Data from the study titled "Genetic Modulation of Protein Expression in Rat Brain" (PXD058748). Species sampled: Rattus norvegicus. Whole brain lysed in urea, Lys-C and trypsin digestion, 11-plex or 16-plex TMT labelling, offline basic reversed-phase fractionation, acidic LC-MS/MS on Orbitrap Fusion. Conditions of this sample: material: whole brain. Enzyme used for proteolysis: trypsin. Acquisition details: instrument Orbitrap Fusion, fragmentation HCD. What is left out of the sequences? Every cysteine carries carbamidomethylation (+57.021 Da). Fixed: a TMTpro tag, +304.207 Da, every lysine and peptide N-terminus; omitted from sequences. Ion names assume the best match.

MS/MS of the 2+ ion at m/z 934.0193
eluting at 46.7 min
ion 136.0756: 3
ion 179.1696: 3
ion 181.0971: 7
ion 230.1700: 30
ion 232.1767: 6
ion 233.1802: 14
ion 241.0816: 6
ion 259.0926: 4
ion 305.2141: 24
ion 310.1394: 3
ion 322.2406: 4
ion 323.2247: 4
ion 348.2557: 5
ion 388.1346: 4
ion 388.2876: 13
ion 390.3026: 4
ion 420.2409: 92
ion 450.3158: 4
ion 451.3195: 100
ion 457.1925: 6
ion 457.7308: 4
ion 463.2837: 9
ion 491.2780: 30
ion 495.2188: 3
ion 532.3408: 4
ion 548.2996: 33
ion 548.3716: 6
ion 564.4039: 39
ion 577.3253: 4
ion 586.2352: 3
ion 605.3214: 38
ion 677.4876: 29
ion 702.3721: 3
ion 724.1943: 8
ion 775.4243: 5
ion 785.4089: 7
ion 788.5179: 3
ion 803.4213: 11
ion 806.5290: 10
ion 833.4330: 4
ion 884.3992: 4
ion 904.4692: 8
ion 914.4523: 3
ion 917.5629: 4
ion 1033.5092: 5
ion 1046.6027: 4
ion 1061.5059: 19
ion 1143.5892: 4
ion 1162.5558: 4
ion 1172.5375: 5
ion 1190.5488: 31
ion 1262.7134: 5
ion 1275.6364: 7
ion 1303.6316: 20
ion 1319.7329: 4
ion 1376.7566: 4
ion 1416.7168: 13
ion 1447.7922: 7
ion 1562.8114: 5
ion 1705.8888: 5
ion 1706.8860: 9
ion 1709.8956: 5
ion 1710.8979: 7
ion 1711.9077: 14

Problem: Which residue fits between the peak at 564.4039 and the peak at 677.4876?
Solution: Delta = 113.0837; match: leucine or isoleucine (L/I) (residue mass 113.0841).

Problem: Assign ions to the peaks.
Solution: {"241.0816": "int. EE-H2O", "259.0926": "int. EE", "305.2141": "tag ion", "388.1346": "int. EEE", "420.2409": "b1", "451.3195": "y1", "457.1925": "int. PTEE", "463.2837": "a2", "491.2780": "b2", "548.2996": "b3", "564.4039": "y2", "577.3253": "a4", "586.2352": "int. PTEEE", "605.3214": "b4", "677.4876": "y3", "702.3721": "b5", "775.4243": "a6", "785.4089": "b6-H2O", "788.5179": "y4-H2O", "803.4213": "b6", "806.5290": "y4", "914.4523": "b7-H2O", "917.5629": "y5-H2O", "1033.5092": "a8", "1046.6027": "y6-H2O", "1061.5059": "b8", "1162.5558": "a9", "1172.5375": "b9-H2O", "1190.5488": "b9", "1262.7134": "y8", "1275.6364": "a10", "1303.6316": "b10", "1319.7329": "y9", "1376.7566": "y10", "1416.7168": "b11", "1447.7922": "y11"}

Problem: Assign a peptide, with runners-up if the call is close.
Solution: DAGGPTEEELLK
Confidence: near certain

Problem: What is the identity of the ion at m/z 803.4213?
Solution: Ion b6 is the peak at m/z 803.4213: the first 6 residues (DAGGPT), charge 1+.

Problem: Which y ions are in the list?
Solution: y1, y2, y3, y4, y8, y9, y10 and y11.

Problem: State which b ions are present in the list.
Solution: b1, b2, b3, b4, b5, b6, b8, b9, b10 and b11.

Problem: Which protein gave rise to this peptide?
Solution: Potassium channel tetramerization domain containing 3 (Kctd3, D3ZNX0), residues 584 to 595.